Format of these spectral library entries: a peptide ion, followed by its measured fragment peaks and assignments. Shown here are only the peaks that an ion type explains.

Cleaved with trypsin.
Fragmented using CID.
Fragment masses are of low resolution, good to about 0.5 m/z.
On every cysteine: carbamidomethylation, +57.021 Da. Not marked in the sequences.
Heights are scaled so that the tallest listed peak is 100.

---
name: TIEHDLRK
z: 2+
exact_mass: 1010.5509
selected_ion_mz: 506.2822
mass_to_charge: [416.4, 797.5, 668.4, 596.3, 531.3, 187.1, 334.9, 798.5, 326.1, 651.4, 779.5, 532.3, 597.3, 215.2, 417.4, 513.3, 303.2, 780.5, 865.5, 652.3, 578.2, 433.3, 344.3, 866.5, 709.4]
RelativeIntensity: [100, 99, 86, 75, 69, 64, 52, 39, 29, 25, 20, 19, 18, 18, 17, 13, 10, 10, 10, 8, 8, 8, 7, 6, 6]
ann: ["y3", "y6", "y5", "b5", "y4", "a2", "y5++", "y6 isotope", "b3-H2O", "y5-NH3", "y6-H2O", "y4 isotope", "b5 isotope", "b2", "y3 isotope", "y4-H2O", "y2", "y6-H2O isotope", "b7", "y5-NH3 isotope", "b5-H2O", "b7++", "b3", "b7 isotope", "b6"]
How sure: 0.99

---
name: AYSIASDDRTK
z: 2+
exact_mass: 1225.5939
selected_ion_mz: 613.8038
mass_to_charge: [792.4, 721.4, 793.5, 304.2, 404.4, 992.5, 519.3, 722.4, 488.0, 396.9, 905.5, 322.2, 634.4, 453.5, 774.4, 417.3, 993.6, 703.4, 207.1, 520.4, 906.6, 235.2, 635.4, 248.2, 974.5, 1080.6, 979.5]
RelativeIntensity: [100, 66, 31, 25, 24, 24, 23, 21, 20, 18, 15, 15, 14, 12, 11, 10, 10, 9, 8, 7, 7, 6, 5, 5, 4, 4, 4]
ann: ["y7", "y6", "y7 isotope", "b3-H2O", "y3", "y9", "y4", "y6 isotope", "y9-H2O++", "y7++", "y8", "b3", "y5", "y8++", "y7-H2O", "b4-H2O", "y9 isotope", "y6-H2O", "a2", "y4 isotope", "y8 isotope", "b2", "y5 isotope", "y2", "y9-H2O", "b10", "b9"]
How sure: 0.99

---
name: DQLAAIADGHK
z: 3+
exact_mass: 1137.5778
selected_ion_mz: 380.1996
mass_to_charge: [448.4, 392.0, 456.1, 244.2, 527.2, 512.4, 457.1, 226.1, 528.3, 640.4, 711.4]
RelativeIntensity: [100, 32, 30, 13, 12, 9, 5, 4, 3, 2, 2]
ann: ["y9++", "y8++", "y4", "b2", "y5", "y10++", "y4 isotope", "b2-H2O", "y5 isotope", "y6", "y7"]
How sure: 0.99

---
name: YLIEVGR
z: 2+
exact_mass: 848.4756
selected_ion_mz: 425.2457
mass_to_charge: [573.4, 249.2, 277.2, 460.3, 574.4, 331.3, 287.4, 686.5, 461.3, 232.2, 519.2]
RelativeIntensity: [100, 37, 34, 25, 18, 6, 4, 4, 3, 3, 3]
ann: ["y5", "a2", "b2", "y4", "y5 isotope", "y3", "y5++", "y6", "y4 isotope", "y2", "b4"]
How sure: 0.99

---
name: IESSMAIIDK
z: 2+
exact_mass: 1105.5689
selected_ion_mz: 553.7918
mass_to_charge: [864.4, 846.5, 243.2, 559.4, 215.1, 865.5, 375.3, 690.4, 777.5, 993.5, 619.4, 732.4, 975.5, 691.5, 262.2, 560.4, 714.5, 471.4]
RelativeIntensity: [100, 25, 17, 14, 10, 9, 9, 9, 8, 8, 7, 6, 6, 5, 4, 4, 4, 4]
ann: ["y8", "y8-H2O", "b2", "y5", "a2", "y8 isotope", "y3", "y6", "y7", "y9", "b6", "b7", "y9-H2O", "y6 isotope", "y2", "y5 isotope", "b7-H2O", "y4-NH3"]
How sure: 0.99

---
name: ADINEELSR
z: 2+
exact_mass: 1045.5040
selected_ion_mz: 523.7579
mass_to_charge: [747.4, 430.8, 633.4, 375.3, 860.5, 262.2, 748.4, 543.3, 730.4, 672.4, 785.4, 300.2, 634.3, 615.4, 655.3, 768.4, 397.3, 175.2, 396.3, 843.5, 729.4, 187.1, 357.3, 872.4, 654.3, 861.5, 767.4, 526.3, 245.2, 786.5, 376.3]
RelativeIntensity: [100, 76, 62, 44, 22, 22, 17, 14, 12, 11, 11, 9, 9, 9, 8, 6, 6, 6, 6, 5, 5, 5, 5, 4, 4, 4, 4, 4, 3, 3, 3]
ann: ["y6", "y7++", "y5", "y3", "y7", "y2", "y6 isotope", "b5", "y6-NH3", "b6", "b7", "b3", "y5 isotope", "y5-H2O", "b6-NH3", "b7-NH3", "b4-NH3", "y1", "b4-H2O", "y7-NH3", "y6-H2O", "b2", "y3-H2O", "b8", "b6-H2O", "y7 isotope", "b7-H2O", "b5-NH3", "y2-NH3", "b7 isotope", "y3 isotope"]
How sure: 0.99